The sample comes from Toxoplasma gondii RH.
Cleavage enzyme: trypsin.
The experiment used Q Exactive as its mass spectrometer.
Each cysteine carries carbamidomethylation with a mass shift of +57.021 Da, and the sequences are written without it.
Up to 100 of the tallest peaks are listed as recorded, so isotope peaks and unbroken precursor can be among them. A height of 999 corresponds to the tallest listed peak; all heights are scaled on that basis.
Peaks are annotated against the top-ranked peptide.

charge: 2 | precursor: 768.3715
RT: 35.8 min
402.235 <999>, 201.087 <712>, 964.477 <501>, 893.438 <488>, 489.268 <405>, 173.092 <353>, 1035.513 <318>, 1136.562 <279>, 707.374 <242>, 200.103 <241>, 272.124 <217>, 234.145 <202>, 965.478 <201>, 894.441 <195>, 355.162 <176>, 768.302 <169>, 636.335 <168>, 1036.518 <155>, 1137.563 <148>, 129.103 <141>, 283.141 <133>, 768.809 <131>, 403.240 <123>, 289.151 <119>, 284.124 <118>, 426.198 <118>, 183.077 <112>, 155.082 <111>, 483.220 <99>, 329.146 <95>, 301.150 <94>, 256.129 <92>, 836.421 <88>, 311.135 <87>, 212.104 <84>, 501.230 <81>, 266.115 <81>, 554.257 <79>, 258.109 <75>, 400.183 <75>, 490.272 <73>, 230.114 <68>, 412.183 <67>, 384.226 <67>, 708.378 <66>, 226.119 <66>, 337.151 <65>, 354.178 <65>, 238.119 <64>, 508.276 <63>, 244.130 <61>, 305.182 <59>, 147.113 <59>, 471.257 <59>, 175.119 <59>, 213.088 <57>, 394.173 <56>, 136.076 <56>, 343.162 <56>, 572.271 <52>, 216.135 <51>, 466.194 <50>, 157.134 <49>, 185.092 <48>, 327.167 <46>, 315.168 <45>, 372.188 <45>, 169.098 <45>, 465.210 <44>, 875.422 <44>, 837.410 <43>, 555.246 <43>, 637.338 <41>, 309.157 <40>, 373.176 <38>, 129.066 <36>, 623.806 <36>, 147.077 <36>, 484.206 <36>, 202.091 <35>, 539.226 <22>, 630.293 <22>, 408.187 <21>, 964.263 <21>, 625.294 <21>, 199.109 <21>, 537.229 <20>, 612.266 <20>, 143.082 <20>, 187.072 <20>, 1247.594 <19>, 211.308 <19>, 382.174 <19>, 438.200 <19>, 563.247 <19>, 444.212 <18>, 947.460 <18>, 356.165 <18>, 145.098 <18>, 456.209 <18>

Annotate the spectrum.
147.11 y1 +K, 234.15 y2 +S, 305.18 y3 +A, 402.24 y4 +P, 489.27 y5 +S, 636.34 y6 +F, 707.37 y7 +A, 836.42 y8 +E, 893.44 y9 +G, 964.48 y10 +A, 1035.51 y11 +A, 1136.56 y12 +T, 201.09 b2 +AE, 272.12 b3 +A, 400.18 b4 +Q, 501.23 b5 +T, 572.27 b6 +A, 129.10 y1-H2O, 216.14 y2-H2O, 384.23 y4-H2O, 471.26 y5-H2O, 875.42 y9-H2O, 1247.59 y13-NH3, 623.81 y13-H2O 2+, 183.08 b2-H2O, 382.17 b4-H2O, 483.22 b5-H2O, 484.21 b5-NH3, 554.26 b6-H2O, 555.25 b6-NH3, 625.29 b7-H2O, 173.09 a2, 244.13 a3, 372.19 a4, 129.07 int AG, 143.08 int AA, 169.10 int PA, 185.09 int SP, 187.07 int GE, 200.10 int AQ, 212.10 int QT-H2O, 230.11 int QT, 238.12 int SPA-H2O, 256.13 int SPA, 258.11 int AGE, 283.14 int AQT-H2O, 301.15 int AQT, 311.14 int EAQ-H2O, 329.15 int EAQ, 343.16 int SPAS, 202.09 b2 M+1, 403.24 y4 M+1, 490.27 y5 M+1, 637.34 y6 M+1, 708.38 y7 M+1, 894.44 y9 M+1, 965.48 y10 M+1, 1036.52 y11 M+1, 1137.56 y12 M+1

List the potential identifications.
1. AEAQTAAGEAFSPASK 99%

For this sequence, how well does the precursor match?
The mass error is +1.4 ppm, as the calculated m/z is 768.3705.